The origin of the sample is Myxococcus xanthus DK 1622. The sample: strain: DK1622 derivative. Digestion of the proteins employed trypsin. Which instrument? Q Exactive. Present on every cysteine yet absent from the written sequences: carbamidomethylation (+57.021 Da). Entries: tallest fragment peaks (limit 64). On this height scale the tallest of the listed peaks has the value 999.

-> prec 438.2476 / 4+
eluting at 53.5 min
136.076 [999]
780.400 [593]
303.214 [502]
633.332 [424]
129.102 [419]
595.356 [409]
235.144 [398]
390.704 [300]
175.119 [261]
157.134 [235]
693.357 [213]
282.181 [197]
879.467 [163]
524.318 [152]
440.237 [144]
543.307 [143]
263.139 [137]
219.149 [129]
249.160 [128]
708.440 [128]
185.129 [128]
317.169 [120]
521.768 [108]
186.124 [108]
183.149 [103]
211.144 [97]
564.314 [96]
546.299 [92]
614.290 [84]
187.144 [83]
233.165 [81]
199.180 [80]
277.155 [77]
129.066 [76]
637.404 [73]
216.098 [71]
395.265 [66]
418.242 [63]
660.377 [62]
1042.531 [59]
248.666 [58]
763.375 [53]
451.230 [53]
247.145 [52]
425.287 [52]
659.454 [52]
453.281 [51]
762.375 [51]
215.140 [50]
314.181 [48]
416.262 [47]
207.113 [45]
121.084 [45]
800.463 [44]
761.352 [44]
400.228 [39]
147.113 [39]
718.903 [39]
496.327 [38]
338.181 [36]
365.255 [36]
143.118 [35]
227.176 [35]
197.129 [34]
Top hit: AGGKPLALYVFSQDKR - 0.99
Modified residues: none | Calculated mass: 1748.9574 Da | Intensity explained: 76% | Species: Myxococcus xanthus | Measured neutral mass: 1748.961 Da
Assignments: 175.119 (y1 +R); 303.214 (y2 +K); 418.242 (y3 +D); 546.299 (y4 +Q); 633.332 (y5 +S); 317.169 (y5^2+); 780.400 (y6 +F); 390.704 (y6^2+); 879.467 (y7 +V); 440.237 (y7^2+); 1042.531 (y8 +Y); 521.768 (y8^2+); 718.903 (y12^2+); 129.066 (b2 +AG); 314.181 (b4 +GK); 524.318 (b6 +PL); 595.356 (b7 +A); 708.440 (b8 +L); 400.228 (y3-H2O); 763.375 (y6-NH3); 496.327 (a6); 157.134 (internal-LA-CO); 183.149 (internal-PL-CO); 185.129 (internal-LA); 186.124 (internal-GK); 211.144 (internal-PL); 216.098 (internal-SQ); 219.149 (internal-VF-CO); 235.144 (internal-YV-CO); 247.145 (internal-VF); 249.160 (internal-LY-CO); 263.139 (internal-YV); 277.155 (internal-LY); 282.181 (internal-PLA); 395.265 (internal-PLAL); 136.076 (imm(Y))